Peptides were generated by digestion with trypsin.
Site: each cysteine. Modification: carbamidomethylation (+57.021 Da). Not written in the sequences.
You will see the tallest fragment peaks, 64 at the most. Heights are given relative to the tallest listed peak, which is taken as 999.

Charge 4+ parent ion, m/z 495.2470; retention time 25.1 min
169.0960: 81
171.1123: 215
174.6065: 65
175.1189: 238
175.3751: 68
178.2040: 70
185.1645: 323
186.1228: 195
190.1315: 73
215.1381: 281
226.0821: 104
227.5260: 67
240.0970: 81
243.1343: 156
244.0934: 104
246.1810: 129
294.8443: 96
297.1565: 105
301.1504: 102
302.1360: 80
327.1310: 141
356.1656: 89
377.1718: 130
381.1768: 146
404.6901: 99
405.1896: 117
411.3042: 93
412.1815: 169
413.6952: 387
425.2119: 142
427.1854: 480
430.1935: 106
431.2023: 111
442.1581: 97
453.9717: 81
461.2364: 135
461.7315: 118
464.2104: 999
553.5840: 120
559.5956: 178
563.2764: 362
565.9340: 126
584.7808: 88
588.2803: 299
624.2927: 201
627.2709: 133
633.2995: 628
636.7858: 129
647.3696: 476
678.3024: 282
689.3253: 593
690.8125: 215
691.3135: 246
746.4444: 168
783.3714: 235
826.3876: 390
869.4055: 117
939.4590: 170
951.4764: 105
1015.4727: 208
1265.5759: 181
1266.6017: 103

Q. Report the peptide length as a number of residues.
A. Its length is 17 residues.

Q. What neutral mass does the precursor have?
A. 1976.959 Da, the result of (m/z minus 1.00728) times 4.

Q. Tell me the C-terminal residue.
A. Arginine [R].

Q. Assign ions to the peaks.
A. b2 171.11; y1 175.12; GKD internal 301.15; DPN internal 327.13; y6-H2O^2 404.69; y6-NH3^2 405.19; y6^2 413.70; y3 425.21; EGKD internal 430.19; DPND internal 442.16; y7-H2O^2 461.24; y7-NH3^2 461.73; y9^2 584.78; y4 588.28; y10-H2O^2 624.29; y10^2 633.30; y5 689.33; y11^2 690.81; y11^2+i 691.31; y13^2 783.37; y6 826.39; y7 939.46; y10 1265.58

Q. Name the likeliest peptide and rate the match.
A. AVIEGKDPNDIHTYSYR
How sure: 99%

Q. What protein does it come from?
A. Peptidyl-prolyl cis-trans isomerase CPR4 (CPR4, P25334), residues 93 to 109.

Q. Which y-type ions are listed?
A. y1, y3, y4, y5, y6, y7, y9, y10, y11 and y13.

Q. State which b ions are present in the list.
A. b2.